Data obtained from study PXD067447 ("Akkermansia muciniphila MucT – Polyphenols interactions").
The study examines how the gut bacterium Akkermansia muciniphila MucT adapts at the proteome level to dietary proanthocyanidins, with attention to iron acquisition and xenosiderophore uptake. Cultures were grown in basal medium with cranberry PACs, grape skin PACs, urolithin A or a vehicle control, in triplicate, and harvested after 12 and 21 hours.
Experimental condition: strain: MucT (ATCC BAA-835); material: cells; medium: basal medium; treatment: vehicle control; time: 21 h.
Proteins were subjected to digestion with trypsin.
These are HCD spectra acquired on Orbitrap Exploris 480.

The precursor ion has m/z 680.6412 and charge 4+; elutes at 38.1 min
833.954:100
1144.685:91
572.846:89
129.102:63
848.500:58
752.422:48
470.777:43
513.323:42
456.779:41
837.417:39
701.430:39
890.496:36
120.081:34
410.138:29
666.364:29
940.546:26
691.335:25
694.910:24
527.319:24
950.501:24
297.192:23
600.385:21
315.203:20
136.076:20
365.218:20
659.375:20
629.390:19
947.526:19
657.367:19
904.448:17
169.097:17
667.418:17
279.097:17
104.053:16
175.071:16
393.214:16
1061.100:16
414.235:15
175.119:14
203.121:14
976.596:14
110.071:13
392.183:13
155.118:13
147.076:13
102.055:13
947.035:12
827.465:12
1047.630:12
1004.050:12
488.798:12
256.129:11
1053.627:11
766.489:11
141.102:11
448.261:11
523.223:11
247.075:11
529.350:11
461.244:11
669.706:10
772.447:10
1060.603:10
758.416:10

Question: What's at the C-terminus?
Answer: Arginine, symbol R.

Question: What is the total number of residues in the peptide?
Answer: Its length is 24 residues.

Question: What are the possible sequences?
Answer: SSVKKEPALIYDMLPAKFTALQLR [90%]

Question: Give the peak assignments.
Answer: 833.954 y14(2+); 1144.685 y10; 572.846 y10(2+); 848.500 y7; 752.422 y13(2+); 470.777 b9(2+); 701.430 y6; 890.496 y15(2+); 120.081 imm F; 410.138 internal YDM; 666.364 b12(2+); 940.546 b9; 694.910 y12(2+); 527.319 b10(2+); 297.192 internal PAK; 600.385 y5; 315.203 internal SVK; 136.076 imm Y; 659.375 b6; 629.390 y11(2+); 169.097 internal PA; 279.097 internal YD; 104.053 imm M; 175.071 b2; 414.235 b8(2+); 175.119 y1; 976.596 y8; 392.183 internal IYD; 147.076 a2; 102.055 imm E; 947.035 y16(2+); 827.465 b8; 1047.630 y9; 488.798 y8(2+); 256.129 b3-18; 1053.627 b10; 141.102 internal PA-28; 523.223 internal IYDM; 247.075 internal DM; 529.350 y4

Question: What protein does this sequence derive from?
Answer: NUDIX hydrolase (Amuc_0278, B2UMR4), residues 159 to 182.